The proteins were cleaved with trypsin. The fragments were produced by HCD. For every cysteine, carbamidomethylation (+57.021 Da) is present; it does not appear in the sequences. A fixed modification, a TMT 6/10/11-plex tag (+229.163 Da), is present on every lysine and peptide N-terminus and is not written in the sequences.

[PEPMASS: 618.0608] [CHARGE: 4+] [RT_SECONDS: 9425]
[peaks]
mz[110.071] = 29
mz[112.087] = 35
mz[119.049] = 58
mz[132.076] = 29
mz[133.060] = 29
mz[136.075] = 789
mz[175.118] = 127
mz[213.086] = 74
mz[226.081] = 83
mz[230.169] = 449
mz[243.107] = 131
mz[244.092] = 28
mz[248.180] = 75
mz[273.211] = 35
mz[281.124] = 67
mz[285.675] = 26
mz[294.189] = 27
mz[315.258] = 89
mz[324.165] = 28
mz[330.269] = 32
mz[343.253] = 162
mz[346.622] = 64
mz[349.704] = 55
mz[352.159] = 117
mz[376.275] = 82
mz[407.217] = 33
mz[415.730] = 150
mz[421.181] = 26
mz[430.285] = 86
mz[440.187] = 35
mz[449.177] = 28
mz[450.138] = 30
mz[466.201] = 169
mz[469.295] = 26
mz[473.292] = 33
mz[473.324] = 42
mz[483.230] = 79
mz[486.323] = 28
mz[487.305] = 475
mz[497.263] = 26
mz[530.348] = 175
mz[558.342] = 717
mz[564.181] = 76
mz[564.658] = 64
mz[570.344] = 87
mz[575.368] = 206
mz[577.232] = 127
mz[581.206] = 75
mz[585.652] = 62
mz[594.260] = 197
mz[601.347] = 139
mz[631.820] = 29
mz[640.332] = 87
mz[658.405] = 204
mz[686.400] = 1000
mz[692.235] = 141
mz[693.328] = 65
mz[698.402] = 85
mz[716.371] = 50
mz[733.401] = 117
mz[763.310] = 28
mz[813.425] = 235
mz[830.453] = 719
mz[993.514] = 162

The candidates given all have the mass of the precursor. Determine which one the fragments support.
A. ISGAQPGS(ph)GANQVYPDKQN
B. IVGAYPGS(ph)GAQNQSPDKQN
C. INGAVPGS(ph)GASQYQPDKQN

A, namely ISGAQPGS(ph)GANQVYPDKQN.

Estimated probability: 0.99
Fragment assignments:
* 686.400 = b5
* 136.075 = immonium Y
* 830.453 = y5
* 558.342 = b4
* 487.305 = b3
* 230.169 = whole tag
* 813.425 = y5-17
* 658.405 = a5
* 530.348 = a4
* 343.253 = b1
* 993.514 = y6
* 415.730 = y5^2
* 601.347 = y3-17
* 243.107 = y2-18
* 733.401 = y4
* 315.258 = a1
* 570.344 = internal PDK
* 430.285 = b2
* 698.402 = internal PDKQ
* 564.181 = internal PGS(ph)GAN
* 213.086 = internal PD
* 716.371 = y4-17
* 407.217 = y5-17^2
* 473.292 = internal DK
* 450.138 = internal QPGS(ph)
* 133.060 = y1
* 244.092 = y2-17
* 486.323 = internal KQ
* 469.295 = b3-18
* 497.263 = y6^2